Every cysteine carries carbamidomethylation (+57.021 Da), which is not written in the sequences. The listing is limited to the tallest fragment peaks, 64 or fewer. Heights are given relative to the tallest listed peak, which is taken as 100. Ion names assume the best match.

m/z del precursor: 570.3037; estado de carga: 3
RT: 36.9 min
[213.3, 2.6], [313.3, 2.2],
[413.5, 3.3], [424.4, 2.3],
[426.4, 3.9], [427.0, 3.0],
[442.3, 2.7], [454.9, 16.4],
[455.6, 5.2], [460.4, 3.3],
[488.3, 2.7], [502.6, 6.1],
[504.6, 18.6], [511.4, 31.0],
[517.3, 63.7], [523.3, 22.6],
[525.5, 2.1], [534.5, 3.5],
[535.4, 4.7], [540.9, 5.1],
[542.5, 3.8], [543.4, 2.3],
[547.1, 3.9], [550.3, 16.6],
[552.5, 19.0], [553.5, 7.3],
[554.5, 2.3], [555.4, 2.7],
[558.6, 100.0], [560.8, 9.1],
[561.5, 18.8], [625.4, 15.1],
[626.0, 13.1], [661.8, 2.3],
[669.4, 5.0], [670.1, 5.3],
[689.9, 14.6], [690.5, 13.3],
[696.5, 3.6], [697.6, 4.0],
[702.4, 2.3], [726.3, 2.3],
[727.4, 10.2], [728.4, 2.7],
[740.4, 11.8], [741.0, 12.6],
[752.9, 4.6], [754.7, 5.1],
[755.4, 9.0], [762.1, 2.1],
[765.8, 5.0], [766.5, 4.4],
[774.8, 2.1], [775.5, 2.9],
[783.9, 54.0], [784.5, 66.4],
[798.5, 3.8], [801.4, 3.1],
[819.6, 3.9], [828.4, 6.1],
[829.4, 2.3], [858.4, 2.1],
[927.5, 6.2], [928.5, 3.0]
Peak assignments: 454.9 = y8++, 504.6 = y9++ +V, 560.8 = y10++ +L, 625.4 = y11++ +E, 689.9 = y12++ +E, 740.4 = y13++ +T, 783.9 = y14++ +S, 523.3 = y14+++, 819.6 = y15++ +A, 801.4 = b8+, 858.4 = b9+ +G
Leading candidate: AASTEELVGGLHQQLR (99%)
Molecular formula: C72H121N23O25
Share of listed intensity explained: 25%
Backbone bonds with an ion: 9 of 15
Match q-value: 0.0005
Protein: Uncharacterized protein (CHLRE_07g336750v5, A0A2K3DKA0)
Protein positions: 1157-1172
Protein's organism: Chlamydomonas reinhardtii
Neutral mass: 1707.889 Da
Order not shown by the fragments: G10-R16

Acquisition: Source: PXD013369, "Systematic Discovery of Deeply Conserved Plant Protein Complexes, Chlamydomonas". Derived from Chlamydomonas reinhardtii. Sample conditions: run type: fraction series; material: whole cells; fraction: 50. Proteins were digested with trypsin. The data were collected using CID fragmentation. Low-resolution MS/MS; allow 0.5 m/z on fragment masses.